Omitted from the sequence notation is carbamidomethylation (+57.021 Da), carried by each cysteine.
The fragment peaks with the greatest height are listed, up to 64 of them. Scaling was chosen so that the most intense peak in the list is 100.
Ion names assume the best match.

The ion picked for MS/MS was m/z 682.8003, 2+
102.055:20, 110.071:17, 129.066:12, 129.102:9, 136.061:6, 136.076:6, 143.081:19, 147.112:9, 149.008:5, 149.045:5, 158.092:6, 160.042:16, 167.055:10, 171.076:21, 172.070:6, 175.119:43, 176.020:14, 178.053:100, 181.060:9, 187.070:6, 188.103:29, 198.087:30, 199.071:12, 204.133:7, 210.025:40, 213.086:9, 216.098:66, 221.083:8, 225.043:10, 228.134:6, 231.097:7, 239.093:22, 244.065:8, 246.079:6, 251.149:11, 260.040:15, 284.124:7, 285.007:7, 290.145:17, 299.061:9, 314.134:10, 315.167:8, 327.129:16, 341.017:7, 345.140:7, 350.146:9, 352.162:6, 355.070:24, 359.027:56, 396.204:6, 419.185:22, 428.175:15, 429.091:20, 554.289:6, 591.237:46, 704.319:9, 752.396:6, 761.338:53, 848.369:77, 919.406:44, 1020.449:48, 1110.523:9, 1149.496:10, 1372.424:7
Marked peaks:
175.119  y1 +R
290.145  y2 +D
419.185  y3 +E
591.237  y5 +GD
704.319  y6 +I
761.338  y7 +G
848.369  y8 +S
919.406  y9 +A
1020.449  y10 +T
1149.496  y11 +E
216.098  b2 +NT
345.140  b3 +E
158.092  y1-NH3
198.087  b2-H2O
199.071  b2-NH3
327.129  b3-H2O
428.175  b4-H2O
188.103  a2
213.086  internal TE-H2O
228.134  internal GIG
231.097  internal TE
315.167  internal SGIG
102.055  immonium E
Likeliest peptide: NTETASGIGDEDR, probability 99%
Elemental formula: C52H85N17O26; Theoretical neutral mass: 1363.5852 Da; Mass error: +0.6 ppm; Backbone bonds with an ion: 10 of 12; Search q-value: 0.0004; Taxon: Mus musculus; Order not shown by the fragments: N1-T2, G9-D10

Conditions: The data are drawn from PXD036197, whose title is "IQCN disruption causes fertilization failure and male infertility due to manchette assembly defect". The material is from Mus musculus. The sample: strain: C57BL/6J; material: testis; time: 8 weeks of age; extract: calmodulin immunoprecipitation eluate. Proteins were proteolysed with trypsin. Analysis was carried out on Q Exactive HF. The peak lists were processed by MaxQuant, which moves fragments of known charge to their 1+ m/z.